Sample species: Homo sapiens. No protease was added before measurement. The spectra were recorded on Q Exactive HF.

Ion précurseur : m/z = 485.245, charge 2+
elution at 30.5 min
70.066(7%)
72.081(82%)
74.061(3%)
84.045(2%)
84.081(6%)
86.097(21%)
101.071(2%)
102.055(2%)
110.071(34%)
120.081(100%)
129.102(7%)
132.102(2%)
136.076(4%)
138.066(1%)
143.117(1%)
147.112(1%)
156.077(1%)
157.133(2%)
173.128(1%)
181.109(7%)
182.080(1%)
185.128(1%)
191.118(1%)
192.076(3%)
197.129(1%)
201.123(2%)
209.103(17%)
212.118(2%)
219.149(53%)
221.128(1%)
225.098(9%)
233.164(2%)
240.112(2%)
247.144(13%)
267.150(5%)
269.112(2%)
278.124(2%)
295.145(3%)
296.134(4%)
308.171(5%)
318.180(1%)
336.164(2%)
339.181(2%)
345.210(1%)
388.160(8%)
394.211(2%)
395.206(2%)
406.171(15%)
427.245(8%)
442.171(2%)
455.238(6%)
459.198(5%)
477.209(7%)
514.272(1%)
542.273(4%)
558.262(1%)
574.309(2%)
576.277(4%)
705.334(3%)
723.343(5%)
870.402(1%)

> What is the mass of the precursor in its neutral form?
From (m/z − 1.00728) × 2 we get 968.475 Da.

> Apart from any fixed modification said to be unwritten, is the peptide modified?
None.

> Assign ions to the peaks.
  182.080 y1+ +Y
  269.112 y2+ +S
  406.171 y3+ +H
  477.209 y4+ +A
  576.277 y5+ +V
  723.343 y6+ +F
  247.144 b2+ +VF
  394.211 b3+ +F
  388.160 y3-H2O+
  459.198 y4-H2O+
  558.262 y5-H2O+
  705.334 y6-H2O+
  219.149 a2+
  181.109 int(AH-CO)
  209.103 int(AH)
  225.098 int(HS)
  267.150 int(FF-CO)
  278.124 int(AHS-H2O)
  295.145 int(FF)
  296.134 int(AHS)
  308.171 int(VAH)
  318.180 int(FVA)
  395.206 int(VAHS)
  455.238 int(FVAH)
  72.081 Imm-V
  110.071 Imm-H
  120.081 Imm-F
  136.076 Imm-Y

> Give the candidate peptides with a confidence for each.
VFFVAHSY
Assignment confidence: firm
Could also be: none in contention

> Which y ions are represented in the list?
y1, y2, y3, y4, y5 and y6.

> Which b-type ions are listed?
b2 and b3.